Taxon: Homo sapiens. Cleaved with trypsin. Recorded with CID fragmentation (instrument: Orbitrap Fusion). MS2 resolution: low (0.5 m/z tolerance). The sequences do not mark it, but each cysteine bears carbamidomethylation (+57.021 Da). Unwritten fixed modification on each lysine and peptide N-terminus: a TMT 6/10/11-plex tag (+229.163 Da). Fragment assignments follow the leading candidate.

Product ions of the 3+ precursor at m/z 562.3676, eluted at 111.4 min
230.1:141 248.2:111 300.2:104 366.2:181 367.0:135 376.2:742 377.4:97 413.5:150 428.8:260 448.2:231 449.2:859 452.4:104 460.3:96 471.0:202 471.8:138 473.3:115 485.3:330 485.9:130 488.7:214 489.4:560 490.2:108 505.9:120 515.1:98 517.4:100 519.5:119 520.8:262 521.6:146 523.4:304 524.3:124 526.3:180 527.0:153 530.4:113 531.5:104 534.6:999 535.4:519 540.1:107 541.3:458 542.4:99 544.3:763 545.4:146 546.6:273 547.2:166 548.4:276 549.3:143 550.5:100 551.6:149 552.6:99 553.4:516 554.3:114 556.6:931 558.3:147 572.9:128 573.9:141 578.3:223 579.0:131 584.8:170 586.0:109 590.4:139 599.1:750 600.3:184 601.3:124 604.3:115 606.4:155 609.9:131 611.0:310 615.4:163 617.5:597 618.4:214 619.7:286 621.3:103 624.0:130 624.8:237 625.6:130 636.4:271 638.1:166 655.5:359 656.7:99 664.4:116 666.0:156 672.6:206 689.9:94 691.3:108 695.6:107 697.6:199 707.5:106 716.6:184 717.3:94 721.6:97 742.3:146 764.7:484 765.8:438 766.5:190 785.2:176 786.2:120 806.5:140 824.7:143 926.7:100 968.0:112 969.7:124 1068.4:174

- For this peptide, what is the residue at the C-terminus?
  Lysine, i.e. K.

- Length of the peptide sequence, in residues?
  Residues: 10.

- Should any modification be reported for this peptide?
  No reportable modification.

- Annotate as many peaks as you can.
  376.2: y1 | 377.4: y1+i | 428.8: b5²⁺ | 485.3: b6²⁺ | 489.4: y2 | 556.6: p-H2O³⁺ | 599.1: b8²⁺ | 617.5: y3 | 618.4: y3+i | 655.5: b9²⁺ | 716.6: y4 | 926.7: y6 | 969.7: b6

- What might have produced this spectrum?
  RLPYPLVQIK
Conf.: 98%

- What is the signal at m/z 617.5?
  m/z 617.5 is y3: the last 3 residues (QIK), charge 1+.

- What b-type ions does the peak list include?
  b5, b6, b8 and b9.

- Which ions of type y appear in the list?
  y1, y2, y3, y4 and y6.

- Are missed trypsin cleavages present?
  Cleavage did not occur after R1; the total is 1.